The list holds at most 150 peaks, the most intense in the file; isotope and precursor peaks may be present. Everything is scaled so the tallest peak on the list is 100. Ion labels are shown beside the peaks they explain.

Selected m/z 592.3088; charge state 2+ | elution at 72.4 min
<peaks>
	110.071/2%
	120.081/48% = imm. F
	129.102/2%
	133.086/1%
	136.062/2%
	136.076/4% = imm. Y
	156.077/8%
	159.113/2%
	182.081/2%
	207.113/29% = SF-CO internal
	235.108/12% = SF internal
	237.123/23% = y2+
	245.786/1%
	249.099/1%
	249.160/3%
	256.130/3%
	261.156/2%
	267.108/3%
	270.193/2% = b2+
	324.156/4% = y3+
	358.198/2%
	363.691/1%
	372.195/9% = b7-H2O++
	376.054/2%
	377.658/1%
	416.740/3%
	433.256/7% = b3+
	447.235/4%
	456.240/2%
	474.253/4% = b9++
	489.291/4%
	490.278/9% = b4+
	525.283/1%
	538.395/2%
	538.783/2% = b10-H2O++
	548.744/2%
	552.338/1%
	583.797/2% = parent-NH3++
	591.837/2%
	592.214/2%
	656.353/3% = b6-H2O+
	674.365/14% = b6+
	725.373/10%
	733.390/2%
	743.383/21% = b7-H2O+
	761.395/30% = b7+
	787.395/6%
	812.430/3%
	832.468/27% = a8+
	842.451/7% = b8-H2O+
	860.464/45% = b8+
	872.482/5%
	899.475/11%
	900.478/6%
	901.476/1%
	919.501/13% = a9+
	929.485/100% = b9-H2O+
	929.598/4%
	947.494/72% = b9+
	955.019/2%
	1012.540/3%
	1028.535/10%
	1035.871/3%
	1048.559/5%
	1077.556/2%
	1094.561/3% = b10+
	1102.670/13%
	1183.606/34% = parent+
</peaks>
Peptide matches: {"RLYGPSSVSFA": "99%"}
Chemical formula: C54H82N14O16; Monoisotopic mass: 1182.6033 Da; Precursor mass error: -0.2 ppm; Backbone bonds with an ion: 8 of 10; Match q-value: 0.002; Source protein: Serpin H1 (SERPINH1, P50454); Protein's organism: Homo sapiens; Precursor neutral mass: 1182.603 Da; Stretches of unproven order: R1-L2, P5-S6

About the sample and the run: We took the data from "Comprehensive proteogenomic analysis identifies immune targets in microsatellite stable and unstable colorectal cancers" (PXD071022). The sample was prepared from Homo sapiens. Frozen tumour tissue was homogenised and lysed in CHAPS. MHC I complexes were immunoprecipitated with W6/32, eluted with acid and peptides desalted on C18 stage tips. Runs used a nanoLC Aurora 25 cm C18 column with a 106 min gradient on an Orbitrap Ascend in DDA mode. Protease: none. Acquired on Orbitrap Ascend.